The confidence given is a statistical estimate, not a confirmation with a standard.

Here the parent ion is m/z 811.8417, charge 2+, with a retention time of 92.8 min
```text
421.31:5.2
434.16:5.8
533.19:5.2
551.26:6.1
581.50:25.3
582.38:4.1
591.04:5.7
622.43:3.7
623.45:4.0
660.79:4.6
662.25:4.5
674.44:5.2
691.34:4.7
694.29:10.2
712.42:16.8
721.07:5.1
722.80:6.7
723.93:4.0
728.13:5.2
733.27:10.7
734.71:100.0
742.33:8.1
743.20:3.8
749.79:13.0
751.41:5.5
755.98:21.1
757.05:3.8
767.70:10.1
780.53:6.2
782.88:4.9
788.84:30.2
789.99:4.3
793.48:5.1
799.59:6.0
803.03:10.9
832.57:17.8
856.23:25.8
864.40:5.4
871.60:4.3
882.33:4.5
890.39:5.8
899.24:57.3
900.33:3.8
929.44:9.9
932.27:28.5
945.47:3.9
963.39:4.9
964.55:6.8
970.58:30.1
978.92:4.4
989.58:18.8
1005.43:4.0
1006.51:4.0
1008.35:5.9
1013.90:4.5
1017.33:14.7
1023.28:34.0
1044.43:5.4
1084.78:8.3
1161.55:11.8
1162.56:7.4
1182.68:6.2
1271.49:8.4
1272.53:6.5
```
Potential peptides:
  TMTNMDPVDTATYY (prob. 90%)
PTMs: none; Elemental formula: C69H103N15O26S2; Theoretical neutral mass: 1621.6640 Da; Share of listed intensity explained: 12%; Bond coverage: 5 of 13; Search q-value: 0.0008
Fragment annotation: 832.57 = y7, 803.03 = precursor-H2O²⁺, 733.27 = y6, 694.29 = b6, 929.44 = y8, 1271.49 = y11-H2O, 551.26 = a5, 890.39 = b8, 1044.43 = y9, 1005.43 = b9

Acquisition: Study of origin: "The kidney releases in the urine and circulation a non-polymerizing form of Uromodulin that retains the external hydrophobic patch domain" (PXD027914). Sample source (organism): Homo sapiens. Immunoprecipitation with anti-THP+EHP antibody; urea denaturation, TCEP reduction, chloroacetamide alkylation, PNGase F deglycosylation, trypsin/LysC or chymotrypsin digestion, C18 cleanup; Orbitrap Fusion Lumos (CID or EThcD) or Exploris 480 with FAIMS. The sample: method: Orbitrap Fusion Lumos, chymotrypsin digest, CID. Peptides were generated by digestion with chymotrypsin. These are CID spectra. MS2 resolution: low (0.5 m/z tolerance).